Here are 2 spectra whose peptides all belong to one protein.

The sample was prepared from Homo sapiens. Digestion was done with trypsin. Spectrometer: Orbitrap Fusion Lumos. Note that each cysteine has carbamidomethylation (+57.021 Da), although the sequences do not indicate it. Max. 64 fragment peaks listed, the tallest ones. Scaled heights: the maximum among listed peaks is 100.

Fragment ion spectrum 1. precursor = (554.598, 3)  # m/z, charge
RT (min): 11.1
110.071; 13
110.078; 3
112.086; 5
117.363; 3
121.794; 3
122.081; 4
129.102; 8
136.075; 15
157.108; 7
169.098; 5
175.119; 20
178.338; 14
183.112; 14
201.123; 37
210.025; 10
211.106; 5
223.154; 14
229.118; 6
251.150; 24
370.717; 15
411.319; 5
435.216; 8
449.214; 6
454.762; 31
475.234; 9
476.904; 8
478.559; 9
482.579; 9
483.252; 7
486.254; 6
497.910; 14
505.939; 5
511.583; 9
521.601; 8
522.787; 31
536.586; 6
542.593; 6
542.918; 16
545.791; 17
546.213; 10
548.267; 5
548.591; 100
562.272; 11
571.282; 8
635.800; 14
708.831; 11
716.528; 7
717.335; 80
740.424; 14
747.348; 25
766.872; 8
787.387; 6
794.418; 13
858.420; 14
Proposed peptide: EVYERTHGQSHYR (prob. 0.99)
Ion assignments: [(110.071, "imm H"), (112.086, "imm R-NH3"), (136.075, "imm Y"), (157.108, "y1-H2O"), (175.119, "y1"), (201.123, "a2"), (211.106, "b2-H2O"), (229.118, "b2"), (449.214, "b7-H2O 2+"), (475.234, "y3"), (478.559, "y11 3+"), (511.583, "y12 3+"), (548.591, "precursor-H2O 3+"), (562.272, "y4"), (571.282, "y9 2+"), (635.800, "y10 2+"), (708.831, "y11-NH3 2+"), (717.335, "y11 2+"), (747.348, "y6"), (766.872, "y12 2+")]

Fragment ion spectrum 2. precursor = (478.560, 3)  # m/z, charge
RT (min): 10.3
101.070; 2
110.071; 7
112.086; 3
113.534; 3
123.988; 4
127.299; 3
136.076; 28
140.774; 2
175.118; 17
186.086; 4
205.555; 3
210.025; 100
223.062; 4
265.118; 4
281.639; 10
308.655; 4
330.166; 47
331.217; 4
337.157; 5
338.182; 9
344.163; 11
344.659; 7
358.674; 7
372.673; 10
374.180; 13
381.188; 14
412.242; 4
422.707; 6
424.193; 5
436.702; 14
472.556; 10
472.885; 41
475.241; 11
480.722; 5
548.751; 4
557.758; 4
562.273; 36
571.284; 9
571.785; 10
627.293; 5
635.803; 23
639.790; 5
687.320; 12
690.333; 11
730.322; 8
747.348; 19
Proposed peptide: YERTHGQSHYR (prob. 0.99)
Ion assignments: [(101.070, "imm Q"), (110.071, "imm H"), (112.086, "imm R-NH3"), (136.076, "imm Y"), (175.118, "y1"), (186.086, "internal GQ"), (265.118, "a2"), (281.639, "y4 2+"), (337.157, "y5-NH3 2+"), (338.182, "y2"), (344.163, "b5 2+"), (372.673, "b6 2+"), (374.180, "y6 2+"), (424.193, "internal THGQ"), (436.702, "b7 2+"), (472.556, "precursor-H2O 3+"), (472.885, "precursor-NH3 3+"), (475.241, "y3"), (548.751, "b9 2+"), (562.273, "y4"), (571.284, "y9 2+"), (571.785, "y9 2+ 13C"), (627.293, "y10-NH3 2+"), (635.803, "y10 2+"), (687.320, "b5"), (690.333, "y5"), (730.322, "y6-NH3"), (747.348, "y6")]

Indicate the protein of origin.
Protamine-2 (PRM2, P04554).

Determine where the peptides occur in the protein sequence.
EVYERTHGQSHYR (42-54), YERTHGQSHYR (44-54).

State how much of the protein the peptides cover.
13 out of 102 residues (13%).